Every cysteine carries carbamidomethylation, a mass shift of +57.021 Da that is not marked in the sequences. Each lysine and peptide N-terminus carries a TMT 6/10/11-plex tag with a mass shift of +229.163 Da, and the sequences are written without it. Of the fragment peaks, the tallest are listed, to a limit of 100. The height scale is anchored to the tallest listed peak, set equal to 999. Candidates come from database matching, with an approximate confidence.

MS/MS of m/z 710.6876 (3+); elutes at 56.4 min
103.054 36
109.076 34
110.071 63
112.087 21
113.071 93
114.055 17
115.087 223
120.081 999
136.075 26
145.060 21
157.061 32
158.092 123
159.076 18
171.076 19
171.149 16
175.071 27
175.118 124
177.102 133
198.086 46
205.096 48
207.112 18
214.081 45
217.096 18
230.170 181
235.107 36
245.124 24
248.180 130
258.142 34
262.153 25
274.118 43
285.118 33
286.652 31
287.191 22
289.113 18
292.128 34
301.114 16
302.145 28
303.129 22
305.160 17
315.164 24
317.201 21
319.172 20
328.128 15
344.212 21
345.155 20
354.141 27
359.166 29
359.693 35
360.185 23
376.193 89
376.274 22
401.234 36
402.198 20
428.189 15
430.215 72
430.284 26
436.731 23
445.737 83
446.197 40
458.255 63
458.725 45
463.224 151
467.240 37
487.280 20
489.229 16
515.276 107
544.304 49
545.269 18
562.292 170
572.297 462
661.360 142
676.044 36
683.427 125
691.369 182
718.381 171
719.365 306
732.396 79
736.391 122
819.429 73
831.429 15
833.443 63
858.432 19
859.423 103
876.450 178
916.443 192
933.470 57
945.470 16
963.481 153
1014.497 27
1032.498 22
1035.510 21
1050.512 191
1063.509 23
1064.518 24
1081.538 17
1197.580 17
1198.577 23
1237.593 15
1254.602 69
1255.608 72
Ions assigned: 120.081 imm F; 572.297 b6; 719.365 b7; 916.443 b9-NH3; 1050.512 y12; 691.369 a7; 230.170 cleaved tag; 876.450 b8; 562.292 y6; 963.481 y11; 463.224 y5; 661.360 y7; 177.102 internal GF-CO; 175.118 y1; 158.092 y1-NH3; 515.276 b5; 859.423 b8-NH3; 376.193 y4; 732.396 y8; 819.429 y9; 430.215 b8-NH3^2; 1255.608 b12 13C; 1254.602 b12; 458.255 b4; 933.470 b9; 544.304 a6; 205.096 internal GF; 458.725 b9-NH3^2; 274.118 internal GFS-H2O; 446.197 y5-NH3; 467.240 b9^2; 401.234 b3; 235.107 internal FS; 258.142 internal SAV; 292.128 internal GFS; 157.061 internal SS-H2O; 359.166 y4-NH3; 302.145 y3-NH3; 175.071 internal SS; 262.153 y2; 315.164 internal GSAV; 245.124 y2-NH3; 1064.518 b10-NH3 13C; 1198.577 y13 13C; 1063.509 b10-NH3; 1032.498 y12-H2O; 287.191 b1; 303.129 internal SGSA; 344.212 b2; 145.060 internal SG; 112.087 imm R-NH3; 487.280 a5; 319.172 y3; 858.432 b8-H2O; 207.112 internal FS-CO; 289.113 internal SGGS; 217.096 internal FS-H2O; 545.269 y6-NH3; 159.076 internal SA; 1197.580 y13; 305.160 internal FR(cit); 945.470 y11-H2O
ID: GGGGGGFR(cit)GFSSGSAVVSGGSR [probable]
Mods: citrullination on R8; Error: -2.0 ppm; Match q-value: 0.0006; Residues whose order the peaks leave open: none

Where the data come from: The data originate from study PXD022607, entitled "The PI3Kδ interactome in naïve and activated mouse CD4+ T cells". Sample from Mus musculus. Experimental condition: material: CD4+ T cell blasts; extract: streptavidin affinity purification; mixed: p110δ-AviTag vs control pull-down, unstimulated vs TCR-stimulated. Proteins were cut into peptides with trypsin. Measured on Q Exactive Plus (HCD).